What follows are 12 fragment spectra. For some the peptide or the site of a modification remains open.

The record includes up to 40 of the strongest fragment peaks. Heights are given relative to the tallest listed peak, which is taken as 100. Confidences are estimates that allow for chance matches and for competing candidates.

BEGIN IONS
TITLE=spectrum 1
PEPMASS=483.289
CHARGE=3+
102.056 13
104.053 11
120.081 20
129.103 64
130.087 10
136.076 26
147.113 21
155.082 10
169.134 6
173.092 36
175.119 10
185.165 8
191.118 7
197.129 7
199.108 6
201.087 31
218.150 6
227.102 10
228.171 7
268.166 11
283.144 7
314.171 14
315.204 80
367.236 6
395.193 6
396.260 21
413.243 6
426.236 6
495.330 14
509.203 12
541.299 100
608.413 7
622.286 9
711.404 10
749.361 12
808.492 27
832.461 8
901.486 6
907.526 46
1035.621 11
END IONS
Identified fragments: y1 (147.113), y2 (218.150), y3 (315.204), y5 (541.299), y7 (711.404), y9 (907.526), y10 (1035.621), b2 (201.087), b3 (314.171), b4 (413.243), b8 (808.492), y1-H2O (129.103), y1-NH3 (130.087), y4-H2O (426.236), a2 (173.092), internal PV-CO (169.134), internal PV (197.129), internal PE-CO (199.108), internal PE (227.102), internal VK (228.171), internal PVA (268.166), internal PVAV (367.236), internal PEPA (395.193), internal KPVA (396.260), imm(E) (102.056)
Best candidate: AELVKPVAVPEPAK
Confidence: 75%

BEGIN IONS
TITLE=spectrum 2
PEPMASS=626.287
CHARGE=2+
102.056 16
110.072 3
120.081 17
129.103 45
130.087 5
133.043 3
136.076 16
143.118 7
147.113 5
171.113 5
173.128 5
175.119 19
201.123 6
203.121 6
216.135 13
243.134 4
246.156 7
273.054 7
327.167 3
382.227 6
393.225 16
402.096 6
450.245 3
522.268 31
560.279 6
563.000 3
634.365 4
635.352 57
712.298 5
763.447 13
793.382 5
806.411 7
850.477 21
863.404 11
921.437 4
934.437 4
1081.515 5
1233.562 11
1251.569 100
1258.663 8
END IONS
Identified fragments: y1 (175.119), y2 (246.156), y3 (393.225), y4 (522.268), y5 (635.352), y6 (763.447), y6^2 (382.227), y7 (850.477), b2 (273.054), b3 (402.096), b6-H2O (712.298), parent (1251.569), imm(E) (102.056), imm(F) (120.081)
Best candidate: C[Pyro-carbamidomethyl]EESKLEFAR
Confidence: 75%

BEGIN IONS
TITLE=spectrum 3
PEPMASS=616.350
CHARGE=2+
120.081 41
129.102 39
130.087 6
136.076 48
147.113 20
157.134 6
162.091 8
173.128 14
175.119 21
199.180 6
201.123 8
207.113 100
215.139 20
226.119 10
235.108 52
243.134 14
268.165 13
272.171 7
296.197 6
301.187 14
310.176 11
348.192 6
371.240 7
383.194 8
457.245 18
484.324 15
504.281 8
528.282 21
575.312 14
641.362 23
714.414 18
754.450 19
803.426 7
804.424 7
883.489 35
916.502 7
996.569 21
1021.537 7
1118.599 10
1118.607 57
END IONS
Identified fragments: y1 (147.113), y2 (310.176), y3 (457.245), y4 (528.282), y5 (641.362), y6 (754.450), y7 (883.489), y8 (996.569), b2 (235.108), b3 (348.192), y1-H2O (129.102), y1-NH3 (130.087), a2 (207.113), internal LE-CO (215.139), internal LE (243.134), imm(F) (120.081), imm(Y) (136.076)
Best candidate: SFLELIAFYK isolated at M+1
Confidence: 90%

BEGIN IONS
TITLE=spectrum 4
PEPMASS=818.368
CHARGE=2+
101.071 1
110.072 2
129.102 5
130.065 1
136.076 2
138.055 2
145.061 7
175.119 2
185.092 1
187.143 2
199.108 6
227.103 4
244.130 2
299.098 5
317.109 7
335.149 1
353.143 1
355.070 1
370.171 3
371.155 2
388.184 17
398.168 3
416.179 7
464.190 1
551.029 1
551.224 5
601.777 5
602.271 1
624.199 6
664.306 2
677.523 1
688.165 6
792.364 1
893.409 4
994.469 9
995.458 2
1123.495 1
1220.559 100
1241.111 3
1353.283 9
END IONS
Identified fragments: y1 (175.119), y2 (335.149), y3 (464.190), y4 (551.224), y5 (664.306), y6 (792.364), y7 (893.409), y8 (994.469), y9 (1123.495), y10 (1220.559), b2 (145.061), b4 (317.109), b5 (416.179), y10-H2O^2 (601.777), y10-NH3^2 (602.271), b4-H2O (299.098), b5-H2O (398.168), a5 (388.184), internal PE-CO (199.108), internal PE (227.103), imm(Q) (101.071)
Best candidate: SGN[Deamidated]GVPETTQLSEC[Carbamidomethyl]R
Confidence: 90%

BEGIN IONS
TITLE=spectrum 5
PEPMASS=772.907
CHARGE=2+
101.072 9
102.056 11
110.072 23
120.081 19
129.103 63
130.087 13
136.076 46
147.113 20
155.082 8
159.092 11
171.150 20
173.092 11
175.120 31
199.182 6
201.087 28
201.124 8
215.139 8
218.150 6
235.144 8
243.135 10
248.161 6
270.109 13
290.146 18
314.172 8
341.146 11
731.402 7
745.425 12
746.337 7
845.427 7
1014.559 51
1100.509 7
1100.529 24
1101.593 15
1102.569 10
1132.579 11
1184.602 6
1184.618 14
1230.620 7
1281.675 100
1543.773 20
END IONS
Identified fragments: y1 (175.120), y6 (731.402), y9 (1014.559), y10 (1101.593), b2 (201.087), b3 (314.172), a2 (173.092), imm(Q) (101.072), imm(E) (102.056)
Best candidate: AELESPSVQLESVR isolated at M+1
Confidence: 85%

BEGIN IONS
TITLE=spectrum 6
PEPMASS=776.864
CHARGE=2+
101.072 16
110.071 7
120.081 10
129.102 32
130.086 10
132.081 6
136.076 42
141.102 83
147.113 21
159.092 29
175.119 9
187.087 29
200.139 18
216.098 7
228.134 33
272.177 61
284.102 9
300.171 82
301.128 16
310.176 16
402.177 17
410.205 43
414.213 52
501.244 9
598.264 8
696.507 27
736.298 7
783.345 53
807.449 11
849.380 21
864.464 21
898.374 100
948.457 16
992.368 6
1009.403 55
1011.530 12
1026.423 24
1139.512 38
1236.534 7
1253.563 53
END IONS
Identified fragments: y1 (147.113), y2 (310.176), y4 (598.264), y6 (783.345), y7 (898.374), y8 (1026.423), y9 (1139.512), y10 (1253.563), b2 (300.171), b3 (414.213), y1-H2O (129.102), y1-NH3 (130.086), y8-NH3 (1009.403), y10-NH3 (1236.534), a2 (272.177), internal NL-CO (200.139), internal NL (228.134), internal WN (301.128), imm(Q) (101.072), imm(Y) (136.076), imm(W) (159.092)
Best candidate: LWNLQN[Deamidated]GQC[Carbamidomethyl]QYK
Confidence: 99%

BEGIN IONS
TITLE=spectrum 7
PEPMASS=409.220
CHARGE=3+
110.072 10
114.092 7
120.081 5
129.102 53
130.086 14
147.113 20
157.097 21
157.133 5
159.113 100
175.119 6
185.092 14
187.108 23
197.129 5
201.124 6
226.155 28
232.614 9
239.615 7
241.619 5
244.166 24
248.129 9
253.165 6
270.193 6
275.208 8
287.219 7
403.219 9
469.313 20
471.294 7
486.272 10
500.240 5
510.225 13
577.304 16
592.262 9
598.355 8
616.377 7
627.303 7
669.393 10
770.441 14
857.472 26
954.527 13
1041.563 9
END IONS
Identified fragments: y1 (147.113), y2 (275.208), b2 (270.193), b4 (510.225), y1-H2O (129.102), y1-NH3 (130.086), y4-NH3 (471.294), b2-NH3 (253.165), parent-H2O^3 (403.219)
Best candidate: LRSEIDNVKK and an aluminium ion in place of three protons (+23.958 Da), position not fixed by the fragments
Confidence: 40%

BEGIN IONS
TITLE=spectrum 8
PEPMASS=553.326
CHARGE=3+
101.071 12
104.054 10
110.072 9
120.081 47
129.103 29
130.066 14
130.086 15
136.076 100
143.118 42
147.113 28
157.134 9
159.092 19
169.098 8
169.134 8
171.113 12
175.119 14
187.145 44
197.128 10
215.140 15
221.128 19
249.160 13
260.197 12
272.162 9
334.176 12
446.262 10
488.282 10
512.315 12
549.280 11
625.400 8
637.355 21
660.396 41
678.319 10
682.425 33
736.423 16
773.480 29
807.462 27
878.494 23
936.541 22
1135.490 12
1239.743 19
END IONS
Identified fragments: y1 (147.113), y2 (260.197), y5 (637.355), y6 (736.423), y7 (807.462), y8 (878.494), y9^2 (488.282), b5 (512.315), b6 (625.400), b7 (682.425), y1-H2O (129.103), y1-NH3 (130.086), internal AVT (272.162), imm(Q) (101.071), imm(F) (120.081)
Best candidate: KAIQALGPAAVTEFLK isolated at M+1
Confidence: 99%

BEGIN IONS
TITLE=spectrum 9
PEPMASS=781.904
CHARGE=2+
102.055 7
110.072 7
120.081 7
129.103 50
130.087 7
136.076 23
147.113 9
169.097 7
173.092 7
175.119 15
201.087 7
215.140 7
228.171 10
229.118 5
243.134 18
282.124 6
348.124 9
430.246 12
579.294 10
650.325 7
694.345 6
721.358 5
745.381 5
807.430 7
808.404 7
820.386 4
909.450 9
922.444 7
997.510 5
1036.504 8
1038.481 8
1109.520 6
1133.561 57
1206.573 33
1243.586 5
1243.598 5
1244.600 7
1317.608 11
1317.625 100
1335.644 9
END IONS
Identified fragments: y1 (175.119), y5 (579.294), y6 (650.325), y7 (721.358), y8 (808.404), y9 (909.450), y10 (1038.481), y11 (1109.520), y12 (1206.573), b2 (243.134), b12 (1243.598), a2 (215.140), imm(E) (102.055), imm(Y) (136.076), b12+i (1244.600)
Best candidate: LELPAETSAAPYGSR isolated at M+1
Confidence: 90%

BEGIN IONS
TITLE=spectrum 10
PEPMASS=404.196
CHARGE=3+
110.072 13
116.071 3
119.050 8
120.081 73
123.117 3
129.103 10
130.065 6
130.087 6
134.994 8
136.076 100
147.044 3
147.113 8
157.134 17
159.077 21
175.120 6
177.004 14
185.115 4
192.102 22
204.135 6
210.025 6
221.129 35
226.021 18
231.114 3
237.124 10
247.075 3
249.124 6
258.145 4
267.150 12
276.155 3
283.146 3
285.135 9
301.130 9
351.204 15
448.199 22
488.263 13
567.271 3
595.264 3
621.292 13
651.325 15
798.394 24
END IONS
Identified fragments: y1 (147.113), y2 (204.135), y3 (351.204), y4 (488.263), y5 (651.325), y6 (798.394), y1-H2O (129.103), y1-NH3 (130.087), a2 (237.124), internal TF-CO (221.129), internal TF-H2O (231.114), internal TF (249.124), internal HF (285.135), internal YH (301.130), internal FYH (448.199), internal FFYH (595.264), imm(H) (110.072), imm(F) (120.081), imm(Y) (136.076)
Best candidate: YTFFYHFGK isolated at M+1
Confidence: 99%

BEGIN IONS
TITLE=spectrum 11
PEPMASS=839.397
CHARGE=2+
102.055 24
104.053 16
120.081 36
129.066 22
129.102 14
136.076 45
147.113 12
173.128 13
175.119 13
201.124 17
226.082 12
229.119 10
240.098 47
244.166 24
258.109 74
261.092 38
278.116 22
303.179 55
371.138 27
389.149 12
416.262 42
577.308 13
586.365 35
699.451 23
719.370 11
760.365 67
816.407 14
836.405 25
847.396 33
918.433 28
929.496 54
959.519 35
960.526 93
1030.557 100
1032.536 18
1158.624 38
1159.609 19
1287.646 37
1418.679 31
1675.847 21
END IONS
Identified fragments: y1 (175.119), y3 (303.179), y4 (416.262), y6 (586.365), y7 (699.451), y9 (929.496), y10 (1030.557), y11 (1158.624), y12 (1287.646), y13 (1418.679), b2 (258.109), b3 (389.149), b2-H2O (240.098), b3-H2O (371.138), a1 (102.055), internal AG (129.066), internal DL-CO (201.124), internal DL (229.119), internal ME (261.092), imm(M) (104.053)
Best candidate: EQMEQTDDLGLIAGR isolated at M+2
Confidence: 90%

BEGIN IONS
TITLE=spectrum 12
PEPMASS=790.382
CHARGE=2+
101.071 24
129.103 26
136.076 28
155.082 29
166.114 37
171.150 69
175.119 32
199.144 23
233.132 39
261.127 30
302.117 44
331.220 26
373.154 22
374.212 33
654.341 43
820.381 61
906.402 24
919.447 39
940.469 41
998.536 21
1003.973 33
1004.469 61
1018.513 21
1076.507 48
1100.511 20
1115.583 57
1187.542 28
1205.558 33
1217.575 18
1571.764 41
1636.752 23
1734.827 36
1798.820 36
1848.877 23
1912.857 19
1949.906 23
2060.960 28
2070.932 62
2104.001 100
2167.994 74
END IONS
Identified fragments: y8 (906.402), y10 (1076.507), y11 (1205.558), b2 (261.127), b3 (374.212), y1-H2O (129.103), y11-H2O (1187.542), a2 (233.132)
Best candidate: M[Oxidation]LLEAVEEAEATEK isolated at M+1
Confidence: 75%

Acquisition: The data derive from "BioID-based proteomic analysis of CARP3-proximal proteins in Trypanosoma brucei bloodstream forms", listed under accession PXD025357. This one is from Trypanosoma brucei. Protein digestion was performed with trypsin. The mass spectrometer used for acquisition was Q Exactive. The software merged each recognised isotope cluster into one peak at charge 1.